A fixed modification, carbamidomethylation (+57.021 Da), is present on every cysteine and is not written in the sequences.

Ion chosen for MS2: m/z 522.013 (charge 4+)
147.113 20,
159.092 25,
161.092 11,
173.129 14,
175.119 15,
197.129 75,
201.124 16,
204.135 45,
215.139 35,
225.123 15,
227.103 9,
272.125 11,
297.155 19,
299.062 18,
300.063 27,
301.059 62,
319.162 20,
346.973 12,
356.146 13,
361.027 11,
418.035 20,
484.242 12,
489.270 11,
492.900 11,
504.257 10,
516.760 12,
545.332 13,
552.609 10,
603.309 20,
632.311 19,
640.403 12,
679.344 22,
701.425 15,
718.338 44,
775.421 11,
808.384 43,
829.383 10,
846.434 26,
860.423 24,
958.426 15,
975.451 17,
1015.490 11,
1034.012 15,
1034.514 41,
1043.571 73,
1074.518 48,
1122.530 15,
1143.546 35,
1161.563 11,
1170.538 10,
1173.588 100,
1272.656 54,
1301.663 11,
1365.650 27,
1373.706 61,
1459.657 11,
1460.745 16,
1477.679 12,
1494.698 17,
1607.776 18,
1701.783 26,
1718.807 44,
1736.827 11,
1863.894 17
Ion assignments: 147.113 is y1, 159.092 is immonium W, 204.135 is y2, 319.162 is y3, 356.146 is int(PEE), 484.242 is int(KPEE), 489.270 is y5, 516.760 is y9++, 603.309 is y6, 679.344 is b7-NH3, 718.338 is y7, 808.384 is y14++, 846.434 is y8, 1015.490 is y9-NH3, 1143.546 is y10-H2O, 1161.563 is y10, 1863.894 is b17-H2O
Leading candidate: QGGVKPEEVEWKDNGLDGK
Match probability: 99%
Monoisotopic mass: 2084.0174 Da | Share of listed intensity explained: 25%

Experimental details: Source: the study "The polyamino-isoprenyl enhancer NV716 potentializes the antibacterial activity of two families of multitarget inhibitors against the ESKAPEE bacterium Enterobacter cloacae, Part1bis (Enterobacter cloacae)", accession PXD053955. The sample material stems from Enterobacter cloacae. Conditions of this sample: strain: ATCC 23355; material: cell lysate; extract: streptavidin enrichment of click-labelled proteins. The peptides come from proteins digested with trypsin. Analysis was carried out on Q Exactive Plus. Charge deconvolution was applied to those fragments whose charge was readable.